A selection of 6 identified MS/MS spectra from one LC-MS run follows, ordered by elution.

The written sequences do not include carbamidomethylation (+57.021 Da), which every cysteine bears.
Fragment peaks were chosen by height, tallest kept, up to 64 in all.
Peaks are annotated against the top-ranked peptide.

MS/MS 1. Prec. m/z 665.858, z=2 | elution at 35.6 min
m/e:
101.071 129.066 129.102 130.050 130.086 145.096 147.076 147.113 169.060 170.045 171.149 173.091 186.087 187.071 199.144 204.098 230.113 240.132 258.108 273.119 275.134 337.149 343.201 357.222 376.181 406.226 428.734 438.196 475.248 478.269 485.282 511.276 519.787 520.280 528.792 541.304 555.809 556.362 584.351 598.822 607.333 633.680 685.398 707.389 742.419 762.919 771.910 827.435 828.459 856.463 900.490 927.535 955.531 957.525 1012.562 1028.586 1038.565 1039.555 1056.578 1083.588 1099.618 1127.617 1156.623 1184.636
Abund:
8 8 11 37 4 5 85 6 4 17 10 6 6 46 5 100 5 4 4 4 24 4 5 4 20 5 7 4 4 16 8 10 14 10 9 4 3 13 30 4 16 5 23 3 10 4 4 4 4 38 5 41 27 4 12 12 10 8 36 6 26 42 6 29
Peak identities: 147.076: y1 +Q; 204.098: y2 +G; 275.134: y3 +A; 376.181: y4 +T; 475.248: y5 +V; 357.222: b3 +RVT; 485.282: b4 +Q; 584.351: b5 +V; 685.398: b6 +T; 343.201: b6 2+; 742.419: b7 +G; 856.463: b8 +N; 428.734: b8 2+; 955.531: b9 +V; 478.269: b9 2+; 1056.578: b10 +T; 528.792: b10 2+; 1127.617: b11 +A; 1184.636: b12 +G; 129.066: y1-H2O; 130.050: y1-NH3; 186.087: y2-H2O; 187.071: y2-NH3; 258.108: y3-NH3; 1038.565: b10-H2O; 1039.555: b10-NH3; 519.787: b10-H2O 2+; 520.280: b10-NH3 2+; 927.535: a9; 1028.586: a10; 1099.618: a11; 145.096: internal TA-CO; 173.091: internal TA; 230.113: internal TQ; 273.119: internal TGN; 101.071: immonium Q
Possible sequences: {"RVTQVTGNVTAGQ": 0.99}
PTMs: none | Theoretical neutral mass: 1329.7001 Da | Intensity explained: 81% | Precursor neutral mass: 1329.701 Da | Order not fixed by the main ion series: R1-T3

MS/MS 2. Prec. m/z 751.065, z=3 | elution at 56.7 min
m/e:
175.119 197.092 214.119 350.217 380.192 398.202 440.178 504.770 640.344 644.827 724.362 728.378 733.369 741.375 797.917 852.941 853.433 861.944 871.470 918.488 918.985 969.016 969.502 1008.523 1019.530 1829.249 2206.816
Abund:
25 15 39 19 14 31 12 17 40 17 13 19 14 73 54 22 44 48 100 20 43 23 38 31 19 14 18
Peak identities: 175.119: y1 +R; 871.470: y9; 1008.523: y10 +H; 504.770: y10 2+; 640.344: y13 2+ +TGI; 741.375: y15 2+ +SD; 797.917: y16 2+ +I; 861.944: y17 2+ +Q; 918.488: y18 2+ +I; 969.016: y19 2+ +T; 1019.530: y20 2+ +T; 214.119: b2 +VN; 852.941: y17-H2O 2+; 853.433: y17-NH3 2+; 197.092: b2-NH3; 398.202: b4-H2O; 918.985: y18 2+ iso1
Possible sequences: {"VNTTIQISDTGIHPGSGVGNKR": 0.90}
PTMs: none | Theoretical neutral mass: 2250.1717 Da | Intensity explained: 78% | Precursor neutral mass: 2250.173 Da | Order not fixed by the main ion series: V1-N2, S8-D9, T10-I12, P14-K21

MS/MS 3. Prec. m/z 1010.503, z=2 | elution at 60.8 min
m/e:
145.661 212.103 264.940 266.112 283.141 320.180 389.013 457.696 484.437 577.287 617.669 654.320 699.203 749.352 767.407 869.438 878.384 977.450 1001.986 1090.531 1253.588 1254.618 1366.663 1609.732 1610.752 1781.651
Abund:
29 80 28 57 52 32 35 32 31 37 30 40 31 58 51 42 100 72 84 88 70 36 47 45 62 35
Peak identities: 577.287: y7; 749.352: y9 +GD; 878.384: y10 +E; 977.450: y11 +V; 1090.531: y12 +L; 1253.588: y13 +Y; 1366.663: y14 +L; 869.438: y17 2+ +KNE; 212.103: b2 +NP; 283.141: b3 +A; 654.320: b6 +KNE; 767.407: b7 +L; 266.112: b3-NH3; 1254.618: b11-NH3; 1001.986: precursor-NH3 2+
Possible sequences: {"NPAKNELYLVEGDSAGGSAK": 0.90}
PTMs: none | Theoretical neutral mass: 2018.9909 Da | Intensity explained: 70% | Precursor neutral mass: 2018.991 Da | Order not fixed by the main ion series: N1-P2, K4-E6, G12-D13, S14-K20

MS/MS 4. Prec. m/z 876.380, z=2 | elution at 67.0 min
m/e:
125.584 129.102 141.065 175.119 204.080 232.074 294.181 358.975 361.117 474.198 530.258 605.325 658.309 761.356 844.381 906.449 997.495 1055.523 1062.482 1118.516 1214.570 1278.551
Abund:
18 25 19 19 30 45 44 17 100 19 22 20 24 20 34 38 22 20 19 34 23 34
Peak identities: 294.181: y2 +FK; 1118.516: y10; 1278.551: y11 +C; 232.074: b2 +CA; 361.117: b3 +E; 474.198: b4 +L; 129.102: y1-H2O; 605.325: y5-CH4SO; 204.080: a2; 844.381: precursor-CH4SO 2+
Possible sequences: {"CAELCGPSHALM(+15.99)DFK": 0.90}
PTMs: oxidation on M12 | Theoretical neutral mass: 1750.7477 Da | Intensity explained: 60% | Precursor neutral mass: 1750.745 Da | Order not fixed by the main ion series: C1-A2, G6-D13, F14-K15

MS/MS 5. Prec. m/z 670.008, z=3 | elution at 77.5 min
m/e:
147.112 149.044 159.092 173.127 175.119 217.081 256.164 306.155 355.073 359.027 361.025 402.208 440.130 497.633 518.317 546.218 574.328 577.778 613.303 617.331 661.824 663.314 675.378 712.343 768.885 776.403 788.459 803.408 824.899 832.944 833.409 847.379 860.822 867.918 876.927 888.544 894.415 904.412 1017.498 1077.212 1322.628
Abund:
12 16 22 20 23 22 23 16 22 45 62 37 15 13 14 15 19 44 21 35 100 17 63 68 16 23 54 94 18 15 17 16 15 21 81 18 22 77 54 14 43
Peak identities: 175.119: y1 +R; 617.331: y6; 847.379: y8 +DD; 904.412: y9 +G; 1017.498: y10 +L; 577.778: y11 2+ +H; 613.303: y12 2+ +A; 1322.628: y13 +P; 661.824: y13 2+; 712.343: y14 2+ +T; 768.885: y15 2+ +L; 833.409: y16 2+ +E; 876.927: y17 2+ +S; 256.164: b3 +AAI; 867.918: b18 2+; 824.899: y16-NH3 2+; 306.155: internal PAH
Possible sequences: {"AAISELTPAHLGDDAASNVR": 0.99}
PTMs: none | Theoretical neutral mass: 2007.0021 Da | Intensity explained: 50% | Precursor neutral mass: 2007.002 Da | Order not fixed by the main ion series: A1-I3, A15-N18
Apparently also in the isolation window: TDKLTGYDVEVITEAAKR, charge 3, m/z 670.36; its peaks: 217.081: b2; 574.328: y5; 675.378: y6; 788.459: y7; 894.415: b8

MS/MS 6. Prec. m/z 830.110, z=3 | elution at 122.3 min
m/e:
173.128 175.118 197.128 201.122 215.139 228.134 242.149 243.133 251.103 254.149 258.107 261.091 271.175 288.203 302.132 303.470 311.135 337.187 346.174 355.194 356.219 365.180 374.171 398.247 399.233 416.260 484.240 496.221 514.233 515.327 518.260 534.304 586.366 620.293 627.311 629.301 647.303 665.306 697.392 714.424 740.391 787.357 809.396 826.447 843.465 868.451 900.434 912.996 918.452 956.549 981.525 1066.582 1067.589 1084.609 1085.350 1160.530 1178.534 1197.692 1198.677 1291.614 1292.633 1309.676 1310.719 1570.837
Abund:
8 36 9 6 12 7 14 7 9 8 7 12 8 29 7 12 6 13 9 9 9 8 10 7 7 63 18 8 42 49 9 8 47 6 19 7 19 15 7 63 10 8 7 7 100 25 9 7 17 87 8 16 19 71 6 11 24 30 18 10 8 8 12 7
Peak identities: 175.118: y1 +R; 288.203: y2 +I; 416.260: y3 +Q; 515.327: y4 +V; 586.366: y5 +A; 714.424: y6 +Q; 843.465: y7 +E; 956.549: y8 +L; 1084.609: y9 +Q; 1197.692: y10 +L; 251.103: b2 +YS; 665.306: b6; 918.452: b9 +PGV; 1178.534: b11 +ME; 1291.614: b12 +L; 271.175: y2-NH3; 398.247: y3-H2O; 399.233: y3-NH3; 697.392: y6-NH3; 826.447: y7-NH3; 1067.589: y9-NH3; 346.174: b3-H2O; 518.260: b5-H2O; 647.303: b6-H2O; 900.434: b9-H2O; 1160.530: b11-H2O; 173.128: internal SL-CO; 197.128: internal LT-H2O; 201.122: internal SL; 215.139: internal LT; 228.134: internal VQ; 242.149: internal LQ; 243.133: internal EL; 254.149: internal PGV; 258.107: internal EQ; 261.091: internal ME; 302.132: internal TAE; 356.219: internal ELL; 374.171: internal MEL; 514.233: internal PGVME; 627.311: internal PGVMEL
Possible sequences: {"YSLTAEPGVMELLQLEQAVQIR": 0.99}
PTMs: none | Theoretical neutral mass: 2487.3043 Da | Intensity explained: 80% | Precursor neutral mass: 2487.308 Da | Order not fixed by the main ion series: Y1-S2, L3-E6, P7-V9, M10-E11

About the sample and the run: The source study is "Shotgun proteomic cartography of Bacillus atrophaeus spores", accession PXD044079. The biological material was derived from Bacillus atrophaeus ATCC 9372. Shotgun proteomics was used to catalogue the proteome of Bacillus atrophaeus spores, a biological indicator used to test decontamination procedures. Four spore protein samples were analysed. Recorded for this sample: strain: ATCC 9372; material: spores; extract: SDS-PAGE single band, trypsin digest. Digest: trypsin. The instrument in this experiment was Q Exactive HF.